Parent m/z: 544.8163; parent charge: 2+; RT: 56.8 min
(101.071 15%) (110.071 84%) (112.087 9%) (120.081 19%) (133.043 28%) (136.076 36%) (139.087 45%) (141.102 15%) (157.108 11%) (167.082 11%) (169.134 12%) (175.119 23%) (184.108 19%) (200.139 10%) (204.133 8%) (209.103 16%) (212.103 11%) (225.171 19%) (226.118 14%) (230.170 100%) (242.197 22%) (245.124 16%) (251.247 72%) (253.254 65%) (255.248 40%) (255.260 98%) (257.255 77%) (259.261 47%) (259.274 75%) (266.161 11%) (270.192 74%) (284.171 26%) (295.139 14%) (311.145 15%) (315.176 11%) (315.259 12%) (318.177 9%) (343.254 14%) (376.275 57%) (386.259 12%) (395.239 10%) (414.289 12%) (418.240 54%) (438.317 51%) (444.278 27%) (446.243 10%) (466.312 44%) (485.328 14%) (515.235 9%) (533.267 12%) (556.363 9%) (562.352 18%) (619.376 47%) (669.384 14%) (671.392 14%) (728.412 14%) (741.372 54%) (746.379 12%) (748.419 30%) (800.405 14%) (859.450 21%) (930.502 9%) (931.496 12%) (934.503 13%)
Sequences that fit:
  (tmt)-IAAAN(deam)GVSR, probability 90%
Modified residues: a TMT 6/10/11-plex tag on the N-terminus and deamidation on N5 | Theoretical neutral mass: 1087.6189 Da | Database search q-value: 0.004 | Source protein: phosphoglucomutase (alpha-D-glucose-1,6-bisphosphate-dependent) (MGAL_10B086985, A0A8B6GQR1) | Protein positions: 77-85 | Taxon: Mytilus galloprovincialis | Precursor neutral mass: 1087.618 Da
Interpreted peaks: [(112.087, "imm(R-NH3)"), (157.108, "y(1)-H2O"), (175.119, "y(1)"), (230.170, "tag ion"), (245.124, "y(2)-NH3"), (315.259, "a(1)"), (343.254, "b(1)"), (414.289, "b(2)"), (418.240, "y(4)"), (485.328, "b(3)"), (533.267, "y(5)"), (556.363, "b(4)"), (671.392, "b(5)"), (728.412, "b(6)"), (746.379, "y(8)")]

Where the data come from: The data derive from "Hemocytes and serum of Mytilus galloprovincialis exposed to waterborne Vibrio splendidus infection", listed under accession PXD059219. Taxonomy: Mytilus galloprovincialis. Experimental condition: run type: fraction series; material: hemocytes; tmt mix: 5 control and 5 Vibrio splendidus infected pools; fraction: high pH fraction 3. Proteolytic enzyme: trypsin. Instrument: LTQ Orbitrap Elite.